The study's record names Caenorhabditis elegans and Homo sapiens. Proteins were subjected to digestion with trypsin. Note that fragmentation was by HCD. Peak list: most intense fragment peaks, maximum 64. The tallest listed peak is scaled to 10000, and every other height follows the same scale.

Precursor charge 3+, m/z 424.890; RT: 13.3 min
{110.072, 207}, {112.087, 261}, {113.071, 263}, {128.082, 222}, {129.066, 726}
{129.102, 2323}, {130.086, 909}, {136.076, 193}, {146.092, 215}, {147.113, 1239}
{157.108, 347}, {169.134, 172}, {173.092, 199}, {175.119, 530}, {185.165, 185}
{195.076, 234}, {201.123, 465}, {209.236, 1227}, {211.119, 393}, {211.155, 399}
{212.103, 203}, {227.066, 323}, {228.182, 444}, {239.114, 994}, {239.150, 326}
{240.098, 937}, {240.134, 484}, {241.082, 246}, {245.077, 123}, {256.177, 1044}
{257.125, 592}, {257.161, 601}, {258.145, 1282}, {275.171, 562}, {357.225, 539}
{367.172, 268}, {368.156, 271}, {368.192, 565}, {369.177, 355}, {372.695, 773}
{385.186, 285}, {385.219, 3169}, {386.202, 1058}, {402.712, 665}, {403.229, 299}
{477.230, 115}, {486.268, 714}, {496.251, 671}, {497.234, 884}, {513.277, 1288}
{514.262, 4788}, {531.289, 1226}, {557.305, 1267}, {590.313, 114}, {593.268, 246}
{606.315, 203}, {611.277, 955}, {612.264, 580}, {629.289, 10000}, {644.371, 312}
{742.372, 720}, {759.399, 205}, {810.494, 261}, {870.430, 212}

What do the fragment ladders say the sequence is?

The precursor ion (m/z 424.890, charge 3+) has a neutral mass of 1271.648 Da.

y ladder, read from the C-terminal end, beginning with water plus a proton (19.018):
y1 147.113: +128.095 = K
y2 275.171: +128.058 = Q
y3 403.229: +128.058 = Q
y4 531.289: +128.060 = Q
y5 644.371: +113.082 = L/I
y6 759.399: +115.028 = D
Gap between the last y ion and the whole peptide (MH+): 513.26 = a gap that this step does not resolve

b ladder from the N-terminus, baseline proton = 1.007:
b2 256.177: +255.170 = a gap (could be R + V, in either order)
b3 385.219: +129.042 = E
b4 514.262: +129.043 = E
b5 629.289: +115.027 = D
b6 742.372: +113.083 = L/I
b7 870.430: +128.058 = Q
Remainder from the last b ion to MH+ minus water: 384.21 = a gap that this step does not resolve

Putting the steps together: [255.170 Da]EEDLQQQK. This is not a full sequence. Read L as L or I.

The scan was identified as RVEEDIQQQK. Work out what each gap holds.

- RV: calculated 255.170, observed 255.170
The peptide's calculated mass is 1271.647 Da.

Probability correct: 0.99
Ions assigned: 147.11 (y1) | 275.17 (y2) | 403.23 (y3) | 531.29 (y4) | 644.37 (y5) | 759.40 (y6) | 256.18 (b2) | 385.22 (b3) | 514.26 (b4) | 629.29 (b5) | 742.37 (b6) | 870.43 (b7) | 129.10 (y1-H2O) | 130.09 (y1-NH3) | 257.16 (y2-H2O) | 258.15 (y2-NH3) | 386.20 (y3-NH3) | 513.28 (y4-H2O) | 239.15 (b2-NH3) | 368.19 (b3-NH3) | 496.25 (b4-H2O) | 497.23 (b4-NH3) | 611.28 (b5-H2O) | 612.26 (b5-NH3) | 228.18 (a2) | 357.23 (a3) | 486.27 (a4) | 227.07 (int(ED-H2O)) | 245.08 (int(ED)) | 257.13 (int(QQ)) | 385.19 (int(QQQ)) | 112.09 (imm R-NH3)